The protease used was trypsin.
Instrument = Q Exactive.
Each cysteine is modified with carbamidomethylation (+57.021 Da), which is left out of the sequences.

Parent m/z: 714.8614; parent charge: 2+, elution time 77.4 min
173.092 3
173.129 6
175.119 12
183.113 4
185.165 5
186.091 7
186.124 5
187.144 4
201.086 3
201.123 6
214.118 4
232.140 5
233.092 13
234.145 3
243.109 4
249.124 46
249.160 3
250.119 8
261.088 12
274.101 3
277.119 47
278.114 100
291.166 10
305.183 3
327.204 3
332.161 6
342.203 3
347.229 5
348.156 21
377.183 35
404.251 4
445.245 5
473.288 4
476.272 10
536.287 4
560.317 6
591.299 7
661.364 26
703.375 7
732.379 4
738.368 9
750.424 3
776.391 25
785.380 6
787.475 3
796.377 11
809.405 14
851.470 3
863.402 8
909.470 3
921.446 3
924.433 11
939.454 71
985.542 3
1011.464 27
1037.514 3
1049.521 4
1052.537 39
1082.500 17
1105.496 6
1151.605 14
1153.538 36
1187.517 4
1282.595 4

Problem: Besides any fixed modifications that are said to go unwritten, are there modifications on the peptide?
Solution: The answer is no.

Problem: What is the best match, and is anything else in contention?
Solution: YNVVYETSGAIGR
P(correct): 99%

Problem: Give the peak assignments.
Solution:
175.119,y1
232.140,y2
250.119,a2
261.088,b2-NH3
278.114,b2
377.183,b3
473.288,y5
560.317,y6
661.364,y7
1052.537,y10
1151.605,y11

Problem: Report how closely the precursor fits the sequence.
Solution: The calculated m/z equals 714.8595; accordingly, the error equals +2.6 ppm.